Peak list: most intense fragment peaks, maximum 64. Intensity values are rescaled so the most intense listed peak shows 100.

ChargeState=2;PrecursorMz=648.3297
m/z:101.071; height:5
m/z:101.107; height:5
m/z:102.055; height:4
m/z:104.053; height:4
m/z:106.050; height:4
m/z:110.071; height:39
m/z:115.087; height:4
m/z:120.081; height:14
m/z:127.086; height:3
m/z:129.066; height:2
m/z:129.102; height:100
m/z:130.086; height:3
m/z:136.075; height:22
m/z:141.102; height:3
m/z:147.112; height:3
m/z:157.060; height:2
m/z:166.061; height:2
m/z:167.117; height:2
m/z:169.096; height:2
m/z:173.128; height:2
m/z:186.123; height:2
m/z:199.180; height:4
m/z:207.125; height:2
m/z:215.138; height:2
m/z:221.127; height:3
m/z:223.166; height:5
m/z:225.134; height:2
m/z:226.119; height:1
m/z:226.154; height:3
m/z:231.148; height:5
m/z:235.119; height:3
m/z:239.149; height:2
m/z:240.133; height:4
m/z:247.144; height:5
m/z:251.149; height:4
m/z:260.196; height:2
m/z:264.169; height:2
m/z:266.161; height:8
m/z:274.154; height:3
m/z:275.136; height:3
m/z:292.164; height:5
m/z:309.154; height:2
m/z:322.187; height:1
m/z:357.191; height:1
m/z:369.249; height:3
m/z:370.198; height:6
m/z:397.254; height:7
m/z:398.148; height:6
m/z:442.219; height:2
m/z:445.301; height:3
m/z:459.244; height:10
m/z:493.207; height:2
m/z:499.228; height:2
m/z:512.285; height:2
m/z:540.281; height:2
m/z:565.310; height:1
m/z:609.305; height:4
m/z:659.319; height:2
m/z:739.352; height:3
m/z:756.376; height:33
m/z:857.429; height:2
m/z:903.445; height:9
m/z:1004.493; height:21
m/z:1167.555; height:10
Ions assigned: 101.107 a1, 102.055 imm(E), 110.071 imm(H), 120.081 imm(F), 136.075 imm(Y), 141.102 internal PA-CO, 169.096 internal PA, 264.169 a2, 274.154 b2-H2O, 275.136 b2-NH3, 292.164 b2, 322.187 y2, 442.219 y3-NH3, 459.244 y3, 512.285 a4, 540.281 b4, 659.319 y5, 739.352 y6-NH3, 756.376 y6, 903.445 y7, 1004.493 y8, 1167.555 y9
Likeliest peptide: KYTFPAEHRF 99%
Chemical formula: C62H86N16O15
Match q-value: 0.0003
Species: Homo sapiens
Order not shown by the fragments: A6-E7, R9-F10

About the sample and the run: organism=Homo sapiens. No protease step here; the peptides were measured undigested. Acquisition instrument: Q Exactive.